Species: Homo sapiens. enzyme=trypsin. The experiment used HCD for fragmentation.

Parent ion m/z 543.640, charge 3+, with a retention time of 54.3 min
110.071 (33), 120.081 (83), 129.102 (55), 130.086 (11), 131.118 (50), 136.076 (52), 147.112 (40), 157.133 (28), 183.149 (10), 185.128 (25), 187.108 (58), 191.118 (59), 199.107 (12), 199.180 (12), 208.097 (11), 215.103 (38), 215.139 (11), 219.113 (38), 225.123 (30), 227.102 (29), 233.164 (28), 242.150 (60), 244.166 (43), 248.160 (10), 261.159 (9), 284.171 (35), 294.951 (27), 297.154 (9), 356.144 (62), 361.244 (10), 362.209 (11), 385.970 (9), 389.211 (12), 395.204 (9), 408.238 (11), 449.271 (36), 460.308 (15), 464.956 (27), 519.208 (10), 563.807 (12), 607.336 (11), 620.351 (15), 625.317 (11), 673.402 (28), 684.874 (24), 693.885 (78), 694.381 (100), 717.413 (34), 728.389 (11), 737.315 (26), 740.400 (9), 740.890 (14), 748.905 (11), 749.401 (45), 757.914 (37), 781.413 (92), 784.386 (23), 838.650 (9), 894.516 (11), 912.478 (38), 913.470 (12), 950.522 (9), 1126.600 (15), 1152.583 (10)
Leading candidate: LQFLTLKEEIEHK with an M+1 precursor, probability 0.90
Modifications: none | Backbone bonds with an ion: 8 of 12 | Protein's organism: Homo sapiens | Stretches of unproven order: T5-L6, E8-E11
Fragment annotation: 110.071 imm H | 120.081 imm F | 129.102 y1-H2O | 130.086 y1-NH3 | 147.112 y1 | 225.123 b2-NH3 | 242.150 b2 | 284.171 y2 | 362.209 int FLT | 395.204 y3-H2O | 563.807 y9²⁺ | 620.351 y10²⁺ | 684.874 y11-H2O²⁺ | 693.885 y11²⁺ | 694.381 y11²⁺+i | 748.905 y12-H2O²⁺ | 749.401 y12-NH3²⁺ | 757.914 y12²⁺ | 784.386 y6 | 912.478 y7 | 1126.600 y9